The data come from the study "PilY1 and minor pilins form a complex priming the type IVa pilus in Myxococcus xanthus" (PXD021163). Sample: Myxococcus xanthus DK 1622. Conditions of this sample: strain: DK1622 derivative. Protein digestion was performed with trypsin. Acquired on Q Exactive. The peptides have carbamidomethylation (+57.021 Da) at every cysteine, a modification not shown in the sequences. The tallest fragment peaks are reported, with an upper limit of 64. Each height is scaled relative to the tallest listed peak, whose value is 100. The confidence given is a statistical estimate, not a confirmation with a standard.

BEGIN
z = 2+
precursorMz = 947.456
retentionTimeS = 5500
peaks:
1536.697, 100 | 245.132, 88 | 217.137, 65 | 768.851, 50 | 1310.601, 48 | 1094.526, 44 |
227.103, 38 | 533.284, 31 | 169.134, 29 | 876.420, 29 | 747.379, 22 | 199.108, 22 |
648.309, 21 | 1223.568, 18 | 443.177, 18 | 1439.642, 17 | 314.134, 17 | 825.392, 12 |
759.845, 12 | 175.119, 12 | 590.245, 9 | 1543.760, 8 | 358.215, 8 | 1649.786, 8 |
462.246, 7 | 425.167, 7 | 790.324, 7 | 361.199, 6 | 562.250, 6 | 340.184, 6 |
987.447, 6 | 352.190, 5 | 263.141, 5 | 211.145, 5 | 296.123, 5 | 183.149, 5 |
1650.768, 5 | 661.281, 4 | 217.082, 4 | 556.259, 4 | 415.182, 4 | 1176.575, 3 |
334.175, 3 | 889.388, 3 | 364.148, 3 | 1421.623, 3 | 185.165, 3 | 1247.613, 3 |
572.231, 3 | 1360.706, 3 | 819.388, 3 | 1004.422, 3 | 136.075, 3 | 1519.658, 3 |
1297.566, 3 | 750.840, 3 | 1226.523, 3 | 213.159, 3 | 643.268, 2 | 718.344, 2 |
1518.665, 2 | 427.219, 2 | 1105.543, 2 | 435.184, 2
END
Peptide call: LMLPESEFAEVDATWR (confident, 99%)
Modifications: none | Molecular formula: C85H128N20O27S | Calculated mass: 1892.8978 Da | Explained intensity: 85% | Organism: Myxococcus xanthus | Precursor neutral mass: 1892.897 Da
Labelled peaks: [(175.119, "y1"), (361.199, "y2"), (462.246, "y3"), (533.284, "y4"), (648.309, "y5"), (747.379, "y6"), (876.420, "y7"), (1094.526, "y9"), (1223.568, "y10"), (1310.601, "y11"), (1439.642, "y12"), (1536.697, "y13"), (768.851, "y13²⁺"), (1649.786, "y14"), (825.392, "y14²⁺"), (245.132, "b2"), (358.215, "b3"), (1421.623, "y12-H2O"), (1519.658, "y13-NH3"), (759.845, "y13-H2O²⁺"), (217.137, "a2"), (183.149, "internal LP-CO"), (199.108, "internal PE-CO"), (211.145, "internal LP"), (217.082, "internal ES"), (227.103, "internal PE"), (296.123, "internal PES-H2O"), (314.134, "internal PES"), (340.184, "internal LPE"), (364.148, "internal SEF"), (415.182, "internal AEVD"), (427.219, "internal LPES"), (435.184, "internal SEFA"), (443.177, "internal PESE"), (590.245, "internal PESEF"), (661.281, "internal PESEFA")]